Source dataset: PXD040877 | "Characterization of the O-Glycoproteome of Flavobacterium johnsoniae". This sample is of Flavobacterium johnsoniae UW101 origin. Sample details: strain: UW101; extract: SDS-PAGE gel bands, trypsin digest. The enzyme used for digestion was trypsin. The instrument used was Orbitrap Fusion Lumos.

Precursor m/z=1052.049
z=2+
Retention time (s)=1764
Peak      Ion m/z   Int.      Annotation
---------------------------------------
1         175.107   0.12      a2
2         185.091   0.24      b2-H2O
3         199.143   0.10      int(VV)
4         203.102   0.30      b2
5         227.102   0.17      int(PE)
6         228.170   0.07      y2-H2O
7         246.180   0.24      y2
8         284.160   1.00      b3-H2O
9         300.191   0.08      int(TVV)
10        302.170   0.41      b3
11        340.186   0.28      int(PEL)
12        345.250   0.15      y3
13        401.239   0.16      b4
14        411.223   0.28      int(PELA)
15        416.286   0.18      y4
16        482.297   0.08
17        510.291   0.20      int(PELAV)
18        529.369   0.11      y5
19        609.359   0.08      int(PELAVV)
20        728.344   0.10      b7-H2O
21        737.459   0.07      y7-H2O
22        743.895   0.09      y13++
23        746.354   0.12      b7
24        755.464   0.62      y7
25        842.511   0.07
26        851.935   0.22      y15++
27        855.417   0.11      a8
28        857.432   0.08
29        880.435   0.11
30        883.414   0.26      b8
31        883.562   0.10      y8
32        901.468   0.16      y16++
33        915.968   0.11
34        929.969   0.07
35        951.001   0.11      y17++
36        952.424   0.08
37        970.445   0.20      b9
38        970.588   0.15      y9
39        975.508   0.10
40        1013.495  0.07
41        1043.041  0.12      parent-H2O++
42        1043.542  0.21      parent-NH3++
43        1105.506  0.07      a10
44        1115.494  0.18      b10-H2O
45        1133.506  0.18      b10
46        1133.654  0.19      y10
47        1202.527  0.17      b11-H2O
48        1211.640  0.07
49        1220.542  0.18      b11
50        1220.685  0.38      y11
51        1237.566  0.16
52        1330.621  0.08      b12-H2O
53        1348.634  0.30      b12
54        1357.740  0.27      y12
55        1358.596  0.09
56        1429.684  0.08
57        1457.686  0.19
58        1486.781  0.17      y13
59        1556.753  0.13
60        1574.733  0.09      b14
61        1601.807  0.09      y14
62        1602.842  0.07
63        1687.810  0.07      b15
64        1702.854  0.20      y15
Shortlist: {"TTVVTDEHSYSKPELAVVK": 0.99}
Mods: none
Elemental formula: C93H151N23O32
Monoisotopic mass: 2102.0895 Da
Share of listed intensity explained: 86%
Backbone bonds with an ion: 15 of 18
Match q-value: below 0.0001
Organism: Flavobacterium johnsoniae
Measured neutral mass: 2102.083 Da